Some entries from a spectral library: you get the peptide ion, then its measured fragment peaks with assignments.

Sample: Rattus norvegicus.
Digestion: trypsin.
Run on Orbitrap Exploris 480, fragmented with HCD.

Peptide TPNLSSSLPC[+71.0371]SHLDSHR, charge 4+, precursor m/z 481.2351
-----
mz[110.0711]=30 = immonium H
mz[120.0806]=100
mz[127.0500]=30
mz[129.1019]=25
mz[130.0318]=13
mz[130.0861]=12
mz[145.0611]=10
mz[147.0585]=16
mz[147.1128]=15
mz[159.1126]=13
mz[173.0553]=14
mz[175.1195]=12 = y1
mz[176.1066]=20
mz[187.1074]=21
mz[219.1486]=13
mz[221.1282]=20
mz[226.1182]=8
mz[244.1098]=17
mz[244.1651]=24
mz[248.1060]=14
mz[249.1235]=8
mz[258.1437]=10
mz[272.1222]=11
mz[276.1019]=9
mz[312.1542]=10
mz[315.2029]=12
mz[374.8447]=11 = y9 3+
mz[375.1763]=12 = y9 3+ 13C
mz[376.2196]=16
mz[382.6945]=8 = y6 2+
mz[399.2068]=22 = y3
mz[426.2295]=12 = b4
mz[464.2267]=9
mz[501.3034]=45
mz[513.2299]=34 = y8 2+
mz[513.7382]=14
mz[539.2837]=16
mz[561.7593]=93 = y9 2+
mz[570.9391]=11
mz[582.2883]=10 = b6-H2O
mz[602.2820]=8
mz[607.6194]=8 = y16 3+
mz[627.3252]=20 = y5
mz[632.3427]=38
mz[651.3099]=24
mz[652.3026]=11
mz[669.3165]=26 = b7-H2O
mz[676.3348]=14
mz[687.3334]=11 = b7
mz[689.3351]=20
mz[724.3170]=8
mz[730.8524]=14
mz[734.3538]=11
mz[745.4359]=12
mz[762.8532]=12
mz[763.3938]=14
mz[764.3788]=17 = y6
mz[790.3784]=15
mz[823.9102]=12
mz[847.3978]=8
mz[851.4104]=40 = y7
mz[855.9128]=10
mz[927.4470]=12
mz[1025.4622]=15 = y8
-----
Match probability: 0.90

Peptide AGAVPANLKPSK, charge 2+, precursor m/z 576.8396
-----
mz[129.0658]=4 = b2
mz[129.1024]=4 = y1-H2O
mz[136.0759]=2
mz[141.1028]=2
mz[143.1178]=5
mz[155.0815]=9
mz[180.1020]=5
mz[186.1235]=2
mz[200.1030]=43 = b3
mz[228.1356]=2 = NL internal
mz[234.1422]=2 = y2
mz[271.1762]=21 = a4
mz[282.9146]=2
mz[283.1389]=14 = PAN internal
mz[289.3703]=1
mz[299.1717]=6 = b4
mz[331.1982]=7 = y3
mz[356.2295]=3 = NLK internal
mz[368.2292]=13 = a5
mz[379.1972]=3
mz[396.2236]=22 = b5
mz[418.7527]=3 = y8-H2O 2+
mz[427.7581]=27 = y8 2+
mz[427.8277]=2
mz[459.2916]=7 = y4
mz[477.2945]=3 = y9 2+
mz[507.2944]=4
mz[517.2682]=2
mz[524.3178]=24 = PANLK internal
mz[589.3031]=5
mz[609.2866]=2
mz[621.3721]=3 = PANLKP internal
mz[686.4225]=8 = y6
mz[687.4168]=2
mz[688.3732]=6
mz[690.3808]=2
mz[726.4152]=3
mz[733.8642]=2
mz[738.0662]=2
mz[757.4573]=12 = y7
mz[768.3986]=2
mz[825.4400]=5
mz[836.5070]=2 = y8-H2O
mz[837.4868]=2 = y8-NH3
mz[838.4592]=2
mz[854.2899]=2
mz[854.3467]=1
mz[854.5077]=100 = y8
mz[854.7198]=4
mz[953.5744]=3 = y9
mz[1184.9241]=2
-----
Match probability: 0.99